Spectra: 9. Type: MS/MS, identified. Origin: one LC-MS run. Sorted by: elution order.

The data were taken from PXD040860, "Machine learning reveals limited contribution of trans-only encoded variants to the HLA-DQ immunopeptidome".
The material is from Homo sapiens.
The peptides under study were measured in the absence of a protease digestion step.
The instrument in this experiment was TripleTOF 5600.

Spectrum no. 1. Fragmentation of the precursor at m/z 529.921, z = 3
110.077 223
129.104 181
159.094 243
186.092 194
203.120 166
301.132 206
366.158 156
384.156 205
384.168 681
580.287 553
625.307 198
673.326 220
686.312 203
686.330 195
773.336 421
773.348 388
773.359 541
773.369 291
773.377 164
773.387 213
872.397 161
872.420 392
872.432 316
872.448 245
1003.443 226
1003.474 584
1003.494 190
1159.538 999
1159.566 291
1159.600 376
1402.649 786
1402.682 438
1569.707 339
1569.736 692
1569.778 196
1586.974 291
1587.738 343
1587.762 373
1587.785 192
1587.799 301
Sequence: ANGWGVMVSHRSGET
Posterior probability: 99%
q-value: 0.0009 | Species: Homo sapiens
Identified fragments:
* 686.330 = y(6)
* 773.359 = y(7)
* 872.432 = y(8)
* 1003.474 = y(9)
* 1159.566 = y(11)
* 580.287 = y(11)++
* 673.326 = y(12)++
* 1402.682 = y(13)
* 186.092 = b(2)
* 1587.762 = parent
* 301.132 = int. GWG
* 159.094 = Imm-W

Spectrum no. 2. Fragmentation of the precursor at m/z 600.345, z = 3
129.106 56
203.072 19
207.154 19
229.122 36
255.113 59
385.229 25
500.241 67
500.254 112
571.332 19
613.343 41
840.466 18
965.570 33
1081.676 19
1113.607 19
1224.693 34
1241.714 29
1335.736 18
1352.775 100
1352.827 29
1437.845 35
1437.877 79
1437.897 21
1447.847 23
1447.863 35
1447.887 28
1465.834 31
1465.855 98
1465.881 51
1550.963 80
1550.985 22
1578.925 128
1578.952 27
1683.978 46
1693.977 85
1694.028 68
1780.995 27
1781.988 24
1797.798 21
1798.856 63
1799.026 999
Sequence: DRIDIANARAKKLIDS
Posterior probability: 99%
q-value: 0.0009 | Species: Homo sapiens
Identified fragments:
* 1683.978 = y(15)
* 385.229 = b(3)
* 500.241 = b(4)
* 613.343 = b(5)
* 1224.693 = b(11)
* 1352.775 = b(12)
* 1465.855 = b(13)
* 1578.952 = b(14)
* 1693.977 = b(15)
* 203.072 = y(2)-H2O
* 255.113 = b(2)-NH3
* 1335.736 = b(12)-NH3
* 1447.847 = b(13)-H2O
* 1437.877 = a(13)
* 1550.963 = a(14)
* 1799.026 = parent

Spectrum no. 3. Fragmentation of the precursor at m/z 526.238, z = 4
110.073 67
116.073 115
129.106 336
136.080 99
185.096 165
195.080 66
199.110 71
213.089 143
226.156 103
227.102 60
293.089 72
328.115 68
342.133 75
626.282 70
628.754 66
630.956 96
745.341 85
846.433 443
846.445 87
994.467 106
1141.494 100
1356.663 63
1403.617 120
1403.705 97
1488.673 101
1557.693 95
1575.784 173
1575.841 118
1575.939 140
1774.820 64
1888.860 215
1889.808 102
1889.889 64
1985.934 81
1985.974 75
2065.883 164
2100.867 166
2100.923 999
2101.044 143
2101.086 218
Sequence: DPDASKPEDWDERAKIDD
Posterior probability: 90%
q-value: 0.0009 | Species: Homo sapiens
Identified fragments:
* 846.433 = y(7)
* 1488.673 = y(12)
* 1774.820 = y(15)
* 1889.889 = y(16)
* 213.089 = b(2)
* 328.115 = b(3)
* 1141.494 = b(10)
* 628.754 = b(11)++
* 195.080 = b(2)-H2O
* 185.096 = a(2)
* 342.133 = int. PED

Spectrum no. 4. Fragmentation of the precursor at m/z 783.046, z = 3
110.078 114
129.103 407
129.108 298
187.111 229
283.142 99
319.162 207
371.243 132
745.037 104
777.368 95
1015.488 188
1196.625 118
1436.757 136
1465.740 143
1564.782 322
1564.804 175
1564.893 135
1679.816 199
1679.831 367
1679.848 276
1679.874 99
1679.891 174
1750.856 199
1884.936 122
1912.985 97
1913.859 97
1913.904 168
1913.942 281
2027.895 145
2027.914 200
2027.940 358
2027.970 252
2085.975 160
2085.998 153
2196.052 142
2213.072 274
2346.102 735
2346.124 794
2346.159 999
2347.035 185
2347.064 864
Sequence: DVGPDGRLLRGHDQYAYDGKD
Posterior probability: 90%
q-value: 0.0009 | Species: Homo sapiens
Identified fragments:
* 319.162 = y(3)
* 1679.831 = b(15)
* 1750.856 = b(16)
* 1913.942 = b(17)
* 2085.975 = b(19)
* 2196.052 = b(20)-H2O
* 187.111 = a(2)
* 777.368 = parent-NH3+++

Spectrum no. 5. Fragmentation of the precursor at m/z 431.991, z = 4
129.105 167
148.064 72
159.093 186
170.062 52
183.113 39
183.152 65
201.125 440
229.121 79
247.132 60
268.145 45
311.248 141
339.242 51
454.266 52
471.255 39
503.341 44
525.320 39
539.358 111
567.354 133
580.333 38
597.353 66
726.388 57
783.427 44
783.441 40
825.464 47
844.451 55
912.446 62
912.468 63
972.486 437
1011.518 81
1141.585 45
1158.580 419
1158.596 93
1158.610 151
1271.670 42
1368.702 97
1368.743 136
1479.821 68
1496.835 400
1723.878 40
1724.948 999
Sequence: DIKPIWQRPSKEVE
Posterior probability: 99%
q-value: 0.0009 | Species: Homo sapiens
Identified fragments:
* 148.064 = y(1)
* 247.132 = y(2)
* 844.451 = y(7)
* 972.486 = y(8)
* 1158.596 = y(9)
* 1271.670 = y(10)
* 1368.743 = y(11)
* 1496.835 = y(12)
* 229.121 = b(2)
* 454.266 = b(4)
* 567.354 = b(5)
* 1141.585 = y(9)-NH3
* 1479.821 = y(12)-NH3
* 201.125 = a(2)
* 539.358 = a(5)
* 1724.948 = parent
* 339.242 = int. IKP
* 471.255 = int. WQR
* 525.320 = int. KPIW
* 159.093 = Imm-W

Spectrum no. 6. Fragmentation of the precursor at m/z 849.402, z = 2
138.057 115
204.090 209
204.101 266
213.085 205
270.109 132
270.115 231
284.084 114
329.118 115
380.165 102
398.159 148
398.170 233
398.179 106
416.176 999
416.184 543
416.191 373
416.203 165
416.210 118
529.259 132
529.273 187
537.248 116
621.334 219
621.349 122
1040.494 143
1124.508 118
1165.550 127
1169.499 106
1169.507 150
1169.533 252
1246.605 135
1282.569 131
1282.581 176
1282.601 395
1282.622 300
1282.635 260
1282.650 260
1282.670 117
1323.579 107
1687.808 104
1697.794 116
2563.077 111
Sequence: ASSSSLEKSYELPDGQ
Posterior probability: 90%
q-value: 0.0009
Identified fragments:
* 204.101 = y(2)
* 416.176 = y(4)
* 529.259 = y(5)
* 1165.550 = y(10)
* 1040.494 = b(10)
* 1169.533 = b(11)
* 1282.622 = b(12)
* 398.170 = y(4)-H2O
* 1697.794 = parent
* 270.109 = int. PDG

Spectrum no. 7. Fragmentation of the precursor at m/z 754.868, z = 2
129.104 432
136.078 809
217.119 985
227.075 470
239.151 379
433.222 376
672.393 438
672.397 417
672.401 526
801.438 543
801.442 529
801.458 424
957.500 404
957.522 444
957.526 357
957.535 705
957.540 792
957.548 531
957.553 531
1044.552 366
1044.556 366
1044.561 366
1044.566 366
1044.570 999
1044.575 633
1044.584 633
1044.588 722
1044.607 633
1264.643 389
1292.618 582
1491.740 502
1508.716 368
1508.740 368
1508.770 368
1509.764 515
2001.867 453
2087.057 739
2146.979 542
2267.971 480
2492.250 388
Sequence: EDGYSGVEVRVTPT
Posterior probability: 90%
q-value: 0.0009 | Species: Homo sapiens
Identified fragments:
* 217.119 = y(2)
* 672.401 = y(6)
* 801.442 = y(7)
* 957.535 = y(9)
* 1044.570 = y(10)
* 1264.643 = y(12)
* 1292.618 = b(12)
* 1508.716 = parent
* 136.078 = Imm-Y

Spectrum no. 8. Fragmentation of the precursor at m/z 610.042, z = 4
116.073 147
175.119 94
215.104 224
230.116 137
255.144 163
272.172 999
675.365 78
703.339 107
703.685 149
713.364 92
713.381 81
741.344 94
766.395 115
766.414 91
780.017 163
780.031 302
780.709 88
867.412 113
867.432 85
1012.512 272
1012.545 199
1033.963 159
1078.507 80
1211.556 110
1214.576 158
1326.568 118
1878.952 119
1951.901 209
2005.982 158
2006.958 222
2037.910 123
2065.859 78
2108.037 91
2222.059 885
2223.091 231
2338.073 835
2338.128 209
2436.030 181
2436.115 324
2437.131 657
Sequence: VDDTQFVRFDSDAASPREEPR
Posterior probability: 90%
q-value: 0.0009 | Species: Homo sapiens
Identified fragments:
* 175.119 = y(1)
* 272.172 = y(2)
* 1012.512 = y(9)
* 1214.576 = y(11)
* 1878.952 = y(16)
* 2006.958 = y(17)
* 2108.037 = y(18)
* 703.339 = y(18)+++
* 2223.091 = y(19)
* 2338.073 = y(20)
* 780.031 = y(20)+++
* 215.104 = b(2)
* 255.144 = y(2)-NH3
* 766.395 = y(6)-NH3
* 867.412 = b(16)-H2O++
* 2437.131 = parent
* 230.116 = int. TQ
* 703.685 = y(18)+++ isotope

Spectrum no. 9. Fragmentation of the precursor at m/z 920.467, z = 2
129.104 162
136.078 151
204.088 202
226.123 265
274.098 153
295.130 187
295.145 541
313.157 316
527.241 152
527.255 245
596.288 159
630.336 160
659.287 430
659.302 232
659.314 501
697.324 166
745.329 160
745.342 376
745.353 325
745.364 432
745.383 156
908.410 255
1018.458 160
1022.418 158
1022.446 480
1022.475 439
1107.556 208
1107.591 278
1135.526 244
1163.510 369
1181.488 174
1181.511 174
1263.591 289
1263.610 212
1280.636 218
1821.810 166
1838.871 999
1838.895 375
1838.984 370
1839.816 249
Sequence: DGRTLSDYNIQKESTL
Posterior probability: 90%
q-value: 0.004
Identified fragments:
* 630.336 = b(6)
* 745.353 = b(7)
* 908.410 = b(8)
* 1022.446 = b(9)
* 1135.526 = b(10)
* 1263.591 = b(11)
* 1280.636 = y(11)-NH3
* 697.324 = y(12)-NH3++
* 136.078 = Imm-Y